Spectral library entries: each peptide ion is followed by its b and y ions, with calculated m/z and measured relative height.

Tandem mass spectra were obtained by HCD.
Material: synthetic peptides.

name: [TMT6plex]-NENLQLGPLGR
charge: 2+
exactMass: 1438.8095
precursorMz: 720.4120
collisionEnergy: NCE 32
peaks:
(175.119,73) y1,(232.140,19) y2
(344.213,55) b1,(442.277,20) y4
(473.256,58) b2,(499.299,58) y5
(587.299,49) b3,(612.383,39) y6
(700.383,55) b4,(740.441,35) y7
(828.441,100) b5,(853.525,22) y8
(941.525,61) b6,(967.568,50) y9
(998.547,74) b7,(1096.611,26) y10
(1208.684,9) b9

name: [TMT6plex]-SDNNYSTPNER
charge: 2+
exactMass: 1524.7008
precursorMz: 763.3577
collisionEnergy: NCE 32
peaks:
(175.119,81) y1,(304.162,8) y2
(317.202,21) b1,(418.204,3) y3
(432.229,100) b2,(515.257,45) y4
(546.272,14) b3,(616.305,18) y5
(660.315,35) b4,(703.337,21) y6
(823.378,40) b5,(866.400,18) y7
(910.410,40) b6,(980.443,14) y8
(1011.458,96) b7,(1094.486,90) y9
(1209.513,22) y10,(1222.554,15) b9
(1351.596,54) b10

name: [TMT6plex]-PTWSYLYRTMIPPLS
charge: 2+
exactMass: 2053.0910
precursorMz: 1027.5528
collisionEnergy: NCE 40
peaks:
(219.134,6) y2,(316.187,49) y3
(413.239,100) y4,(428.271,33) b2
(614.350,16) b3,(648.851,19) b8(2+)
(677.365,10) y11(2+),(699.374,15) b9(2+)
(701.382,24) b4,(764.895,22) b10(2+)
(821.437,7) b11(2+),(864.445,33) b5
(977.529,35) b6,(1140.593,14) b7